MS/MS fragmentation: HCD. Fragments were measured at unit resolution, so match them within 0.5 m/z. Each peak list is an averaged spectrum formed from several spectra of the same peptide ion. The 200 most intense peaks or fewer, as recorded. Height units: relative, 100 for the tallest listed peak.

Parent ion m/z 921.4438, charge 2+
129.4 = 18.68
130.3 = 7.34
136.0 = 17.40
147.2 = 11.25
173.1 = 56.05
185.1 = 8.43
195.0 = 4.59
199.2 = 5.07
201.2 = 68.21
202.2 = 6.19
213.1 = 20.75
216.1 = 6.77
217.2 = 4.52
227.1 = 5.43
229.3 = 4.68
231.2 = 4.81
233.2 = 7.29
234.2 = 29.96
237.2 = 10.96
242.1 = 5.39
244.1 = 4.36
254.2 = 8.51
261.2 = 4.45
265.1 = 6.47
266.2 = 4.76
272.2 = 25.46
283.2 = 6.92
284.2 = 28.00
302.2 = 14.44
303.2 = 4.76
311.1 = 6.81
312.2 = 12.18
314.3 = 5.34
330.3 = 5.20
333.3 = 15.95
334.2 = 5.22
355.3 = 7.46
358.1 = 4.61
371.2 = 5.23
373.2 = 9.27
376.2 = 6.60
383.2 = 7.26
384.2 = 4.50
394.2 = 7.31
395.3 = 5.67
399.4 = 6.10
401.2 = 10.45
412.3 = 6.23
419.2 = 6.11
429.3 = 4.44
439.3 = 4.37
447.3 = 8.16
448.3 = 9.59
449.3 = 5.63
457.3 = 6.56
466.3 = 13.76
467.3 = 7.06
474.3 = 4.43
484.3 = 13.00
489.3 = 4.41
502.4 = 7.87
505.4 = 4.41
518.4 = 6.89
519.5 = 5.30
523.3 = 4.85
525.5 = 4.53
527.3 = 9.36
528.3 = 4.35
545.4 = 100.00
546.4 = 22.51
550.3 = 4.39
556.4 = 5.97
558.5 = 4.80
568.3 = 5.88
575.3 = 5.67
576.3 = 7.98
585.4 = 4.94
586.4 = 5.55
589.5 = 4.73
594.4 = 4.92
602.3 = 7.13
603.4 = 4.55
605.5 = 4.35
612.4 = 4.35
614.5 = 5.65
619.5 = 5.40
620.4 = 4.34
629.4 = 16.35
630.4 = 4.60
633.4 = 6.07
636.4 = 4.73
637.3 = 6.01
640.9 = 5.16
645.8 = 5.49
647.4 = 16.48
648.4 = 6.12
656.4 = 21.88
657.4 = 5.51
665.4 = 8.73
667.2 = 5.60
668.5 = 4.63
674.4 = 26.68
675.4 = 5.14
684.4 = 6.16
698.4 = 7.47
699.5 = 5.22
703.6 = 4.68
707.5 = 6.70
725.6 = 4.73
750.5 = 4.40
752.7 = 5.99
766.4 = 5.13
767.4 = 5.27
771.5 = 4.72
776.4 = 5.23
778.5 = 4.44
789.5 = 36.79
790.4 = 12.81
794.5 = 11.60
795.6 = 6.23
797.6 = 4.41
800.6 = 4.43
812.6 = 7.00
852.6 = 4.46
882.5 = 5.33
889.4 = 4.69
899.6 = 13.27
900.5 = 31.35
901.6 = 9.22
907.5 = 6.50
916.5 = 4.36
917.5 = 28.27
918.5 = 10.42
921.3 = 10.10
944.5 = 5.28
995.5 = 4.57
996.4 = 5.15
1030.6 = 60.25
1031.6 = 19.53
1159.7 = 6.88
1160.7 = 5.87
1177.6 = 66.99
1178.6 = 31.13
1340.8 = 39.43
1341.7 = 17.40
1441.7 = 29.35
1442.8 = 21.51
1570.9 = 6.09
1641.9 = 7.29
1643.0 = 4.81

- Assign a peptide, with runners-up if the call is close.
  SLAETYFLQDEPDVSK
P(correct): 0.99

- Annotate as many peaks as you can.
  136.0 → immonium Y
147.2 → y1
173.1 → a2
201.2 → b2
234.2 → y2
244.1 → a3
254.2 → b3-H2O
272.2 → b3
333.3 → y3
373.2 → a4
383.2 → b4-H2O
401.2 → b4
448.3 → y4
474.3 → a5
484.3 → b5-H2O
502.4 → b5
527.3 → y5-H2O
545.4 → y5
546.4 → y5 M+1
637.3 → a6
647.4 → b6-H2O
656.4 → y6-H2O
665.4 → b6
674.4 → y6
675.4 → y6 M+1
771.5 → y7-H2O
789.5 → y7
790.4 → y7 M+1
794.5 → b7-H2O
795.6 → b7-H2O M+1
899.6 → y8-H2O
900.5 → y8-NH3
901.6 → y8-NH3 M+1
907.5 → b8-H2O
917.5 → y8
918.5 → y8 M+1
1030.6 → y9
1031.6 → y9 M+1
1159.7 → y10-H2O
1177.6 → y10
1178.6 → y10 M+1
1340.8 → y11
1341.7 → y11 M+1
1441.7 → y12
1442.8 → y12 M+1
1641.9 → y14
1643.0 → y14 M+1

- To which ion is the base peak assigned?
  m/z: 545.4 | Ion: y5 | Description: the last 5 residues (PDVSK), charge 1+